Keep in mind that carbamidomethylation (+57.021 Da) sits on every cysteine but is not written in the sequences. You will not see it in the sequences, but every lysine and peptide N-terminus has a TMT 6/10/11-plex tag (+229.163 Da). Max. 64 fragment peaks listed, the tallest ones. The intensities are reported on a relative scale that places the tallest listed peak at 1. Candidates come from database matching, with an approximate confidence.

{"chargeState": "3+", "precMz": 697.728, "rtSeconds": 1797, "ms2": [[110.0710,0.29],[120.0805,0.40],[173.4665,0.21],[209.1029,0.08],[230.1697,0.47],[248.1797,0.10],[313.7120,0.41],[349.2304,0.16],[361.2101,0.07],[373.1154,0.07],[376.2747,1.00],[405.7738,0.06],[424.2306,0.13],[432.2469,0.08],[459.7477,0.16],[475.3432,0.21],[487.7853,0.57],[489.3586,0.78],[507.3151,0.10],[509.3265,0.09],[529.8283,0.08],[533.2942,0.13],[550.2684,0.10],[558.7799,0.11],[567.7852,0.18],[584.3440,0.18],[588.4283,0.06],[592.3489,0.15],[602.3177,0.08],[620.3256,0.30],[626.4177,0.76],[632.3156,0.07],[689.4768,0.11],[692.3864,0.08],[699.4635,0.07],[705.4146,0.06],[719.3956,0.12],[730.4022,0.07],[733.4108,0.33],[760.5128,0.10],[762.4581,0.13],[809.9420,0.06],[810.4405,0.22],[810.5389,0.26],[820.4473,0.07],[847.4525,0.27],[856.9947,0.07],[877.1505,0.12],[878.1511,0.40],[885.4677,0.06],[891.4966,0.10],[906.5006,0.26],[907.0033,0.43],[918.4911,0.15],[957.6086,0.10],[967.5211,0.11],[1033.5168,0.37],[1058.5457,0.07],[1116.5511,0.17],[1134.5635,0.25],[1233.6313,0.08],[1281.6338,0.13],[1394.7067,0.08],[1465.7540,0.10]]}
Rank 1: MATSLNADTFLAHIK (confidence 99%)
PTMs: only the fixed ones
Intensity explained: 59%
Bond coverage: 14 of 14
Source protein: Putative nitroreductase family protein (CTHT_0068060, G0SGZ0)
Position in protein: 1-15
Species: Chaetomium thermophilum
Precursor neutral mass: 2090.162 Da
Peak identities:
- imm(H), 110.0710
- imm(F), 120.0805
- internal AH, 209.1029
- whole tag, 230.1697
- y3++, 313.7120
- y4++, 349.2304
- b1, 361.2101
- y1, 376.2747
- y5++, 405.7738
- b2, 432.2469
- y2, 489.3586
- y7++, 529.8283
- b3, 533.2942
- b4-H2O, 602.3177
- b4, 620.3256
- y3, 626.4177
- a5, 705.4146
- b5, 733.4108
- y5, 810.5389
- b6, 847.4525
- b7, 918.4911
- y6, 957.6086
- b8, 1033.5168
- b9-H2O, 1116.5511
- b9, 1134.5635
- b10, 1281.6338
- b11, 1394.7067
- b12, 1465.7540

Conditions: The sample comes from Thermochaetoides thermophila. Sample conditions: strain: CGMCC 3.17990; material: mycelium; medium: CCM medium; time: 3 days growth; temperature: 30, 50 and 55 °C mixed in one TMT set; fraction: 2. The digest was prepared with trypsin. The peptide ions were fragmented by HCD; the mass spectrometer was Q Exactive Plus.